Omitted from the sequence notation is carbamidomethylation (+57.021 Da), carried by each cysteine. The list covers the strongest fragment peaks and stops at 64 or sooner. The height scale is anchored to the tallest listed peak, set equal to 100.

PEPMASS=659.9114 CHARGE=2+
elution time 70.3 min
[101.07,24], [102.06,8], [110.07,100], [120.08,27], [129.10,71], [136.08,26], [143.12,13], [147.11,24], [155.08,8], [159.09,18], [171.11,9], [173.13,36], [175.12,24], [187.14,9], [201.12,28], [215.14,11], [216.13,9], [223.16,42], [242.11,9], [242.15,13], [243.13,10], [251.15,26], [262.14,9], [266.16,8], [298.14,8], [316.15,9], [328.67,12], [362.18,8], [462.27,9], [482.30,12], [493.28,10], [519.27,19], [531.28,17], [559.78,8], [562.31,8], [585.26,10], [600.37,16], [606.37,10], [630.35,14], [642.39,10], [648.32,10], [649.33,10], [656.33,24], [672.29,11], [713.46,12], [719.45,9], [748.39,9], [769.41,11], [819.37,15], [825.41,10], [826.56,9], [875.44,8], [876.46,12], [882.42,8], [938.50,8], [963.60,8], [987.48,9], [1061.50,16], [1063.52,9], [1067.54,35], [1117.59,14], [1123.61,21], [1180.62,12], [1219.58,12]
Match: ELIHLLPIKDK
Confidence in the match: secure
Protein match: Nucleolar complex protein 3 homolog (NOC3L, Q8WTT2)
Location: 148-158
Ion assignments: 147.11 y1 | 262.14 y2 | 600.37 y5 | 713.46 y6 | 963.60 y8 | 482.30 y8++ | 243.13 b2 | 493.28 b4 | 606.37 b5 | 719.45 b6 | 129.10 y1-H2O | 102.06 a1 | 215.14 a2 | 110.07 imm. H

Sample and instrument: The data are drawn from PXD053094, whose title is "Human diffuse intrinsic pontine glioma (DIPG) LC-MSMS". Sample origin: Homo sapiens. The sample: material: anti-Flag immunoprecipitate from whole-cell lysate; extract: Flag affinity pull-down, SDS-PAGE gel bands. Enzyme: trypsin. Data were collected with HCD fragmentation on Q Exactive HF.